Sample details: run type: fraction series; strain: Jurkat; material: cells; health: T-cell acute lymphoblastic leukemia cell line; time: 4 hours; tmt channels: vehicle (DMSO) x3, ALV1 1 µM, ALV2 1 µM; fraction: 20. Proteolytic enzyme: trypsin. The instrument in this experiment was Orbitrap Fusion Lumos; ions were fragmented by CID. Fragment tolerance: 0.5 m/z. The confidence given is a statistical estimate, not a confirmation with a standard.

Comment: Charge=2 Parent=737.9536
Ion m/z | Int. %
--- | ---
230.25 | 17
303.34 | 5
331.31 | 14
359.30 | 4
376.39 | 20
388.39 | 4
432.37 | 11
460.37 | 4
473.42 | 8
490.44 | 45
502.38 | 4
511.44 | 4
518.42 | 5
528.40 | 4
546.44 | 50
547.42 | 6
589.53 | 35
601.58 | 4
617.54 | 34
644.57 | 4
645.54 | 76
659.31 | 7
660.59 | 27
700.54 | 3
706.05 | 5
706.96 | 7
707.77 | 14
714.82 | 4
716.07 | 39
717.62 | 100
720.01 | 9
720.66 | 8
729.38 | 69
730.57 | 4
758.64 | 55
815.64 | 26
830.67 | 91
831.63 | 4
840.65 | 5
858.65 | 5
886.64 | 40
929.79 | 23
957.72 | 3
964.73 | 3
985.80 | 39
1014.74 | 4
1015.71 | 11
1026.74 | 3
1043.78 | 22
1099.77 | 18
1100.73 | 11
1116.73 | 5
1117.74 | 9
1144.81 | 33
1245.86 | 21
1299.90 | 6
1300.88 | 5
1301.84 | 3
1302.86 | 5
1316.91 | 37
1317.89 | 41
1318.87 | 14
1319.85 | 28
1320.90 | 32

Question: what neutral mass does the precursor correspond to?
The m/z less the proton mass (1.00728), all multiplied by 2, is 1473.893 Da.

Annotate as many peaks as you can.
{"y1": 376.39, "y2": 490.44, "y3": 589.53, "y4": 660.59, "y5": 717.62, "y6": 830.67, "y7": 929.79, "y8": 1043.78, "y9": 1144.81, "b1": 331.31, "b2": 432.37, "b3": 546.44, "b4": 645.54, "b5": 758.64, "b6": 815.64, "b7": 886.64, "b8": 985.80, "b9": 1099.77, "y2-NH3": 473.42, "y5-NH3": 700.54, "y8-NH3": 1026.74, "b3-H2O": 528.40, "a1": 303.34, "a3": 518.42, "a4": 617.54, "a7": 858.65, "a8": 957.72, "parent-H2O^2": 729.38, "b3 iso1": 547.42, "y6 iso1": 831.63, "b9 iso1": 1100.73}

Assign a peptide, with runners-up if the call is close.
(tmt)-TTNVLGAVNK(tmt) (confidence 0.99)

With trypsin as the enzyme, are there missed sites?
No, none.